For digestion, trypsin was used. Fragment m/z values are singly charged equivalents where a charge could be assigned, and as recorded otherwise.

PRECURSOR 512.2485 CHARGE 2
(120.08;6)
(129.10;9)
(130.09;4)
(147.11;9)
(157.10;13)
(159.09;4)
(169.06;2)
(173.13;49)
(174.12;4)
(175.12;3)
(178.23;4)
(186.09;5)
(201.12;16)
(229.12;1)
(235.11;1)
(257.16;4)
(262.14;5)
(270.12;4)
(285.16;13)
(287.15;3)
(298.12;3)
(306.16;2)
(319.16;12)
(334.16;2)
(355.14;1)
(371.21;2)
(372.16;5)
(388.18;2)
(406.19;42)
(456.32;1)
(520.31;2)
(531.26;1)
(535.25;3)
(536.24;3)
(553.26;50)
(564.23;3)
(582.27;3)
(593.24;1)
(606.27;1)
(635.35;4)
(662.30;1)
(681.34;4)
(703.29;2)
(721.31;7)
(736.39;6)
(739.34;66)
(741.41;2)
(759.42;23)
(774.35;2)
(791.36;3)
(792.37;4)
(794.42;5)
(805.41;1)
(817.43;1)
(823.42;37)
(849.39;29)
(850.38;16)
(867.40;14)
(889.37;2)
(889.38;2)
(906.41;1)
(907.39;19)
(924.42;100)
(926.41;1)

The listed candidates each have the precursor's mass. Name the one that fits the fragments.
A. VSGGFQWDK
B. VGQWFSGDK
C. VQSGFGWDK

B - VGQWFSGDK.

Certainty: secure, 99%
Peak assignments:
immonium F 120.08
a_2 129.10
y_1-NH3 130.09
y_1 147.11
b_2 157.10
immonium W 159.09
internal GQ 186.09
internal FS 235.11
a_3 257.16
y_2 262.14
b_3 285.16
internal WF-CO 306.16
y_3 319.16
internal WF 334.16
internal GQW 372.16
y_4-H2O 388.18
y_4 406.19
y_5-H2O 535.25
y_5 553.26
y_6 739.34
y_7-H2O 849.39
y_7-NH3 850.38
y_7 867.40
y_8-H2O 906.41
y_8-NH3 907.39
y_8 924.42